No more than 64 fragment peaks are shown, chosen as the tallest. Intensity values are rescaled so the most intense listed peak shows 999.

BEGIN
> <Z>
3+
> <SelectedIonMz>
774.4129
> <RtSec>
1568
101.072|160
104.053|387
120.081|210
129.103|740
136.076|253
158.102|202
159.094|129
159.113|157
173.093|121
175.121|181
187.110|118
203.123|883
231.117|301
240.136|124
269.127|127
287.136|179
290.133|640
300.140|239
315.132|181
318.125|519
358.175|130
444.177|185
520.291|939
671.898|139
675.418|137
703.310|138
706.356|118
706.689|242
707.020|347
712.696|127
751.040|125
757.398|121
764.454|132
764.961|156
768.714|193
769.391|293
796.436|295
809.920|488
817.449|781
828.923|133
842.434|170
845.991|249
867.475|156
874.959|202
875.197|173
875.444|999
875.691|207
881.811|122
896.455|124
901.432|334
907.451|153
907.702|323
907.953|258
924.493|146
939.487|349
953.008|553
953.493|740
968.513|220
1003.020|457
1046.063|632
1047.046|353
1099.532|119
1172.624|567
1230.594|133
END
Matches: {"MVSVGVDPAGPTKDVTYGSVTLK": "toss-up"}
Observed mass: 2320.217 Da
Marked peaks:
a2	203.123
y16^2	817.449
y1-18	129.103
y21^2	1046.063
y19^2	953.008
imm(M)	104.053
b2	231.117
b16-17^2	769.391
imm(Y)	136.076
b3-18	300.140
y17^2	874.959
y18^2	924.493

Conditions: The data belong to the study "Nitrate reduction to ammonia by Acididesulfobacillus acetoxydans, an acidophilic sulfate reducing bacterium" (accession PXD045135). The sample was sourced from Acididesulfobacillus acetoxydans. Sample conditions: strain: DSM 29876; material: cells; medium: anoxic basal medium with glycerol and yeast extract; time: mid-exponential phase; treatment: sulfate as electron acceptor (20 mM sulfate). The sample was digested using trypsin. Fragmentation was carried out by HCD, with Orbitrap Exploris 480 as the instrument.